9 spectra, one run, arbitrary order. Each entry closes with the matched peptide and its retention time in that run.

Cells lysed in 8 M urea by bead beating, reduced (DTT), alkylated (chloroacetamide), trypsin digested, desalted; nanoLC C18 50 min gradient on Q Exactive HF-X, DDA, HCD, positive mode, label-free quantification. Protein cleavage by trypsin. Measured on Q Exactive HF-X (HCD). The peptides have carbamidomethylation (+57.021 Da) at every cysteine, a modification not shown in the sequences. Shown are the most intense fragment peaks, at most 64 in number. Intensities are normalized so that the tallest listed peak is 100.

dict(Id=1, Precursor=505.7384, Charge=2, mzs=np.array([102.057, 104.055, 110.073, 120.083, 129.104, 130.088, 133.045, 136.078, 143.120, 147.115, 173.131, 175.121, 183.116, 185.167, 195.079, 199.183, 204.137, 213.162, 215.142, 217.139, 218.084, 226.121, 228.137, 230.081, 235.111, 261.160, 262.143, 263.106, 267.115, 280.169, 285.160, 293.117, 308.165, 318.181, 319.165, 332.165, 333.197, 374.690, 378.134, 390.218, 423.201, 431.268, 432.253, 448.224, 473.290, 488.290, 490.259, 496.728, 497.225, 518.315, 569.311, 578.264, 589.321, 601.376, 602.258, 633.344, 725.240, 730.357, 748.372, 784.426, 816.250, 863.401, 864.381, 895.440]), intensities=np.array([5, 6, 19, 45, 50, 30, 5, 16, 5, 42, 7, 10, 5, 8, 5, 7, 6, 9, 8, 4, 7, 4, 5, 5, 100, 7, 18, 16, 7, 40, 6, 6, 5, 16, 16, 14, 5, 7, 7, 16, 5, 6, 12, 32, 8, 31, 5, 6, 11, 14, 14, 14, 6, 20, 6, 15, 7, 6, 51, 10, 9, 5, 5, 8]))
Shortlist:
* N(deam)FDDKGWK (high, 99%)
Peak annotations: [(120.08, "F immonium"), (129.10, "y1-H2O"), (130.09, "y1-NH3"), (147.12, "y1"), (235.11, "a2"), (263.11, "b2"), (333.20, "y2"), (374.69, "y6(2+)"), (378.13, "b3"), (390.22, "y3"), (448.22, "y7(2+)"), (496.73, "precursor-H2O(2+)"), (497.23, "precursor-NH3(2+)"), (518.32, "y4"), (633.34, "y5"), (730.36, "y6-H2O"), (748.37, "y6"), (895.44, "y7")]
RT: 36.1 min

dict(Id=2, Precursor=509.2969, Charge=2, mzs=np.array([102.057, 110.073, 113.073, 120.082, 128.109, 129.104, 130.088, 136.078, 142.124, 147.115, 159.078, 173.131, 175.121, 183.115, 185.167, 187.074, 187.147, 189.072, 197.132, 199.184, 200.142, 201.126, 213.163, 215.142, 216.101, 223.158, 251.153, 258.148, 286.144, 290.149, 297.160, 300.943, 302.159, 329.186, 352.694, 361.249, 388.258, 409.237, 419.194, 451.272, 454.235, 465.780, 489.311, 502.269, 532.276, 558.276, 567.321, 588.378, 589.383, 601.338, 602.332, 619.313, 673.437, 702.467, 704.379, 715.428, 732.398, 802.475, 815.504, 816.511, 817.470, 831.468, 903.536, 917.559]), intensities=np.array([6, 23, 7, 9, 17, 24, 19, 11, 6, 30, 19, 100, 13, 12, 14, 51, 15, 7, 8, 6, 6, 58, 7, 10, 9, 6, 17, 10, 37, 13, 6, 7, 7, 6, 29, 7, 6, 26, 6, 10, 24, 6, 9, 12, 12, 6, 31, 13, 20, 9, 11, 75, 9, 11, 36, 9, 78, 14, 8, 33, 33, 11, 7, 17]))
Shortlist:
* SLLHLSGYK (high, 99%)
Peak annotations: [(110.07, "H immonium"), (129.10, "y1-H2O"), (130.09, "y1-NH3"), (136.08, "Y immonium"), (147.12, "y1"), (173.13, "a2"), (183.12, "b2-H2O"), (201.13, "b2"), (258.15, "int LSG"), (352.69, "y6(2+)"), (409.24, "y7(2+)"), (451.27, "b4"), (454.24, "y4"), (465.78, "y8(2+)"), (567.32, "y5"), (704.38, "y6"), (817.47, "y7")]
RT: 41.3 min

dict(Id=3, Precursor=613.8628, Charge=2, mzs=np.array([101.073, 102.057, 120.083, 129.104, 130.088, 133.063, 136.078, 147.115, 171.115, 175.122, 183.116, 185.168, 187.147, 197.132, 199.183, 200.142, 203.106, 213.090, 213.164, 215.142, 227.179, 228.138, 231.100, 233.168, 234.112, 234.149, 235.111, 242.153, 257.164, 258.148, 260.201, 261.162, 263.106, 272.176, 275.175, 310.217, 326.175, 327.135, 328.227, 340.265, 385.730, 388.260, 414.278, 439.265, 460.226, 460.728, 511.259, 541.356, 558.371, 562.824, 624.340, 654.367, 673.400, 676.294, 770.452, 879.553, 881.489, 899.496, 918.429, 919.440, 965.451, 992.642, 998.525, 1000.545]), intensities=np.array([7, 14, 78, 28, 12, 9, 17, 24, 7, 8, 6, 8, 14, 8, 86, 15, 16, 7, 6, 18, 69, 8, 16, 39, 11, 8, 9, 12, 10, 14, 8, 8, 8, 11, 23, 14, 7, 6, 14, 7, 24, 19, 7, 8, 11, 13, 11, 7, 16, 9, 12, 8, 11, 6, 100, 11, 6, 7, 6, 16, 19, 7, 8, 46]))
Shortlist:
* ILTEPN(deam)NALIK (fairly high, 95%)
Peak annotations: [(102.06, "E immonium"), (129.10, "y1-H2O"), (130.09, "y1-NH3"), (147.12, "y1"), (187.15, "int LT-CO"), (197.13, "int LT-H2O"), (199.18, "a2"), (203.11, "int TE-CO"), (213.09, "int PN(deam)"), (215.14, "int LT"), (227.18, "b2"), (231.10, "int TE"), (260.20, "y2"), (310.22, "b3-H2O"), (327.14, "int PN(deam)N"), (328.23, "b3"), (385.73, "y7(2+)"), (439.27, "b4-H2O"), (511.26, "int PN(deam)NAL"), (558.37, "y5"), (624.34, "int PN(deam)NALI"), (673.40, "y6"), (770.45, "y7"), (881.49, "y8-H2O"), (899.50, "y8"), (1000.55, "y9")]
RT: 45.5 min

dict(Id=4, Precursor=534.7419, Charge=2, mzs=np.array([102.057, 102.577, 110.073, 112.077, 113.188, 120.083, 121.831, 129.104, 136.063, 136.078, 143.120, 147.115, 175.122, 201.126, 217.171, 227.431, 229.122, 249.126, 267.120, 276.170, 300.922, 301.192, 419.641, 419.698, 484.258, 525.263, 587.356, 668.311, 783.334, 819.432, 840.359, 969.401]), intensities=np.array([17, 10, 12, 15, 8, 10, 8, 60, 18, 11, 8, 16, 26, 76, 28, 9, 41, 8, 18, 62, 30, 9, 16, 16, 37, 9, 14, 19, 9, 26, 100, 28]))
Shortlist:
* VEGN(deam)NYDTR (high, 98%)
Peak annotations: [(102.06, "E immonium"), (136.08, "Y immonium"), (175.12, "y1"), (201.13, "a2"), (229.12, "b2"), (276.17, "y2"), (668.31, "y5"), (783.33, "y6"), (840.36, "y7"), (969.40, "y8")]
RT: 24.4 min

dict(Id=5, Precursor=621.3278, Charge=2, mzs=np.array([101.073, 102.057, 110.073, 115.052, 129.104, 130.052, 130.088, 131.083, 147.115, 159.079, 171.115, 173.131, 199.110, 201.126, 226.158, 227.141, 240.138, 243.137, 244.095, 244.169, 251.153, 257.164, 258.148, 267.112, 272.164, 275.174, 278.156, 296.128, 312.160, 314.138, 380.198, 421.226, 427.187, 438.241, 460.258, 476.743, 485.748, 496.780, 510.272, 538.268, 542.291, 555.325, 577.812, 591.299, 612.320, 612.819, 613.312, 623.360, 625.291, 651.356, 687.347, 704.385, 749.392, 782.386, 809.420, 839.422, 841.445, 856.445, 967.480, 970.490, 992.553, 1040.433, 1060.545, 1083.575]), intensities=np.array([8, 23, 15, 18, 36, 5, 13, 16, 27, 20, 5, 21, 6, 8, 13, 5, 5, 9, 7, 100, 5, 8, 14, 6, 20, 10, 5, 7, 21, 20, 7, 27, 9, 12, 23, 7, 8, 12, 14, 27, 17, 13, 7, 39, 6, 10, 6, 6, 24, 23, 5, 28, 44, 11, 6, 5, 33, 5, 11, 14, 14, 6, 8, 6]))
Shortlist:
* SALEHIMGQQK (high, 99%)
Peak annotations: [(101.07, "Q immonium"), (102.06, "E immonium"), (110.07, "H immonium"), (129.10, "y1-H2O"), (130.09, "y1-NH3"), (131.08, "a2"), (147.12, "y1"), (159.08, "b2"), (243.14, "int LE"), (244.17, "a3"), (251.15, "int HI"), (257.16, "y2-H2O"), (258.15, "y2-NH3"), (267.11, "int EH"), (272.16, "b3"), (275.17, "y2"), (380.20, "int LEH"), (421.23, "y7(2+)"), (460.26, "y4"), (476.74, "y8-H2O(2+)"), (485.75, "y8(2+)"), (510.27, "a5"), (538.27, "b5"), (542.29, "y9(2+)"), (577.81, "y10(2+)"), (591.30, "y5"), (612.32, "precursor-H2O(2+)"), (612.82, "precursor-NH3(2+)"), (623.36, "a6"), (651.36, "b6"), (704.39, "y6"), (839.42, "b8"), (841.45, "y7"), (967.48, "b9"), (970.49, "y8"), (1083.58, "y9")]
RT: 36.8 min

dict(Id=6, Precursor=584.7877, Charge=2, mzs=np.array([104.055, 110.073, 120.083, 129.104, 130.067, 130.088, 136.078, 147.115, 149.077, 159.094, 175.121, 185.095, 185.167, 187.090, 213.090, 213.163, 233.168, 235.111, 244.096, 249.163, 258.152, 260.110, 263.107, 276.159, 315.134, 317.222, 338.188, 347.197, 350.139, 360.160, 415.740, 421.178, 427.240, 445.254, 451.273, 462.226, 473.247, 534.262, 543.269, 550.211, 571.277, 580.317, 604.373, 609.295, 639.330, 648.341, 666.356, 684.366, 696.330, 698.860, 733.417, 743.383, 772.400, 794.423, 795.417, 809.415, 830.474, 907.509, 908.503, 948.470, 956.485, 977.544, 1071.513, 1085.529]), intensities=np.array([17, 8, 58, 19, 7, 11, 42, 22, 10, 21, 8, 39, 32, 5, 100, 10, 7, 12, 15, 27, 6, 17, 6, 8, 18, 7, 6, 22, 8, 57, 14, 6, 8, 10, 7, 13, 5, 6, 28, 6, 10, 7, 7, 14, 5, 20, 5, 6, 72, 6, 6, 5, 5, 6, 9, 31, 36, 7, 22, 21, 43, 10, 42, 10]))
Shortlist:
* PDFISFDAEK (high, 99%)
Peak annotations: [(120.08, "F immonium"), (129.10, "y1-H2O"), (130.09, "y1-NH3"), (147.12, "y1"), (185.10, "a2"), (213.09, "b2"), (235.11, "int SF"), (263.11, "int DF"), (276.16, "y2"), (347.20, "y3"), (350.14, "int SFD"), (360.16, "b3"), (421.18, "int SFDA"), (445.25, "a4"), (462.23, "y4"), (473.25, "b4"), (609.30, "y5"), (696.33, "y6"), (809.42, "y7"), (956.49, "y8"), (1071.51, "y9")]
RT: 50.0 min

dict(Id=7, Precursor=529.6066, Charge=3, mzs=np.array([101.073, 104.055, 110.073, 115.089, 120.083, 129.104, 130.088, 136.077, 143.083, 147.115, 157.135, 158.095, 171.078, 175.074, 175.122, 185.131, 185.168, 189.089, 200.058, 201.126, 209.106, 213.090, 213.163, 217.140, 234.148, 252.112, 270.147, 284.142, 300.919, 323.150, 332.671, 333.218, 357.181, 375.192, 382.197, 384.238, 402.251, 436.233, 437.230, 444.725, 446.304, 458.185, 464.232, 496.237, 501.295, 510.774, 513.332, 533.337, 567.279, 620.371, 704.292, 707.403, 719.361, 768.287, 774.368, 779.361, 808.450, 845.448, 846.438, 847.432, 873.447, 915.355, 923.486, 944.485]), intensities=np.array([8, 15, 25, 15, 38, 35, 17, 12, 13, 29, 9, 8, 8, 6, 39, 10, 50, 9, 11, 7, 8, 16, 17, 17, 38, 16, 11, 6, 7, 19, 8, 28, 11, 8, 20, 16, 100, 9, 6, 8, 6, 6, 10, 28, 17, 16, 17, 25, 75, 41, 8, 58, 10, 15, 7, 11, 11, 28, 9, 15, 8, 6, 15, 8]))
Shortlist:
* MIHNAPN(deam)TSSSIVSK (high, 99%)
Peak annotations: [(104.06, "M immonium"), (110.07, "H immonium"), (129.10, "y1-H2O"), (130.09, "y1-NH3"), (147.12, "y1"), (171.08, "int TS-H2O"), (175.07, "int SS"), (185.17, "int IV-CO"), (189.09, "int TS"), (201.13, "int SI"), (213.09, "int PN(deam)"), (213.16, "int IV"), (217.14, "a2"), (234.15, "y2"), (252.11, "int HN"), (284.14, "b5(2+)"), (323.15, "int HNA"), (332.67, "b6(2+)"), (333.22, "y3"), (375.19, "int SSSI"), (382.20, "b3"), (436.23, "int IHNA"), (446.30, "y4"), (496.24, "b4"), (510.77, "y10(2+)"), (533.34, "y5"), (567.28, "b5"), (620.37, "y6"), (707.40, "y7"), (779.36, "b7"), (808.45, "y8"), (923.49, "y9")]
RT: 31.8 min

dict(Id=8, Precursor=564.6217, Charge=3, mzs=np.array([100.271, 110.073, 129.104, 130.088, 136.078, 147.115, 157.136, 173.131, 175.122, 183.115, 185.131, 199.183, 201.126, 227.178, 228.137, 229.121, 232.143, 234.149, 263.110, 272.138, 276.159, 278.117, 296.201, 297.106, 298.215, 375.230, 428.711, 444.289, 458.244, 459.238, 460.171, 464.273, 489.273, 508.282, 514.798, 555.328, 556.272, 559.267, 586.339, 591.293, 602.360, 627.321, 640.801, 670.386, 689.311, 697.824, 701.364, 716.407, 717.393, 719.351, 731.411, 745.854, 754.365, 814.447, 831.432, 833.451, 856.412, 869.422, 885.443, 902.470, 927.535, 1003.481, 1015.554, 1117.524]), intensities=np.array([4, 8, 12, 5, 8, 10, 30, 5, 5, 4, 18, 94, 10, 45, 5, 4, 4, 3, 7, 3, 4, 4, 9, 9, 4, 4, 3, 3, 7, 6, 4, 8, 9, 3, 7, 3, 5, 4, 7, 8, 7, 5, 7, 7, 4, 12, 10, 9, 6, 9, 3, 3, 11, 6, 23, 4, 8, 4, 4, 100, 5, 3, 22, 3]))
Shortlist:
* ALLNYNFHQSNNTR (high, 99%)
Peak annotations: [(110.07, "H immonium"), (136.08, "Y immonium"), (157.14, "a2"), (175.12, "y1"), (185.13, "b2"), (298.22, "b3"), (428.71, "y7(2+)"), (559.27, "y9(2+)"), (591.29, "y5"), (640.80, "y10(2+)"), (689.31, "y11-NH3(2+)"), (697.82, "y11(2+)"), (719.35, "y6"), (745.85, "y12-NH3(2+)"), (754.37, "y12(2+)"), (856.41, "y7"), (1003.48, "y8"), (1117.52, "y9")]
RT: 40.9 min

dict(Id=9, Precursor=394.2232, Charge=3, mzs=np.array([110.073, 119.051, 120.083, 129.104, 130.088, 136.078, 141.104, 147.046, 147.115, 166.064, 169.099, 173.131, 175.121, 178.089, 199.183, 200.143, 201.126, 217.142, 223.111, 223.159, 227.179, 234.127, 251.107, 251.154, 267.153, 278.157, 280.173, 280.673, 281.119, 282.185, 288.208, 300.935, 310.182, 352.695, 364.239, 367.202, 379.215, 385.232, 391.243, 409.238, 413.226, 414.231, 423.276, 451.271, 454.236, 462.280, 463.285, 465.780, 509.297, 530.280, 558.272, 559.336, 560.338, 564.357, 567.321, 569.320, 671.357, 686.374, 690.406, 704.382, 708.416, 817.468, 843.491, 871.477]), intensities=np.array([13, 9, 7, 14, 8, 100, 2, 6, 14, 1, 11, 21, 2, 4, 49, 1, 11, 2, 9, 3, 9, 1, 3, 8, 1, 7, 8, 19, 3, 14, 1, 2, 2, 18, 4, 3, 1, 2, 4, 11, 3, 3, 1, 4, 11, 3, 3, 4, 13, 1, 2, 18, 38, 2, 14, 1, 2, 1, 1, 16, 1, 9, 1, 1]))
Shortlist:
* YSLLHLSGYK (high, 99%)
Peak annotations: [(110.07, "H immonium"), (129.10, "y1-H2O"), (130.09, "y1-NH3"), (136.08, "Y immonium"), (147.12, "y1"), (173.13, "int SL-CO"), (199.18, "int LL-CO"), (201.13, "int SL"), (223.11, "a2"), (223.16, "int LH-CO"), (227.18, "int LL"), (251.11, "b2"), (251.15, "int LH"), (310.18, "y2"), (352.70, "y6(2+)"), (364.24, "int LLH"), (367.20, "y3"), (409.24, "y7(2+)"), (451.27, "int SLLH"), (454.24, "y4"), (465.78, "y8(2+)"), (509.30, "y9(2+)"), (567.32, "y5"), (686.37, "y6-H2O"), (704.38, "y6"), (817.47, "y7"), (871.48, "b8")]
RT: 45.7 min